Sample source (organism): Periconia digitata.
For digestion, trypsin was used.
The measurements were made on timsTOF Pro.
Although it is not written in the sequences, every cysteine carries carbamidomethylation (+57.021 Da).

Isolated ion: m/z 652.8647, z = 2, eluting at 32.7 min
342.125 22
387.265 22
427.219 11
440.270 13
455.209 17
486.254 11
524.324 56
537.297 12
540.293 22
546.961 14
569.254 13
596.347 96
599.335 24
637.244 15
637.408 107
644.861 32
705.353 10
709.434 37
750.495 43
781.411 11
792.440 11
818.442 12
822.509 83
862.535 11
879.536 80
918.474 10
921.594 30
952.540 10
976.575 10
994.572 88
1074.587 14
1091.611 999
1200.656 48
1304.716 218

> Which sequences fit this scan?
NVPDEILHLVR, confident

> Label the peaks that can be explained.
342.13: int. PDE, 387.27: y3, 440.27: y7 2+, 455.21: int. PDEI, 524.32: y4, 537.30: y9-H2O 2+, 637.41: y5, 705.35: int. PDEILH, 750.50: y6, 781.41: b7, 879.54: y7, 918.47: b8, 994.57: y8, 1074.59: y9-NH3, 1091.61: y9, 1304.72: precursor

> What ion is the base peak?
The peak at m/z 1091.611 belongs to y9, i.e. the last 9 residues (PDEILHLVR), charge 1+.

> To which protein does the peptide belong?
Dipeptidase (PDIGIT_LOCUS15191, A0A9W4XV87), residues 335 to 345.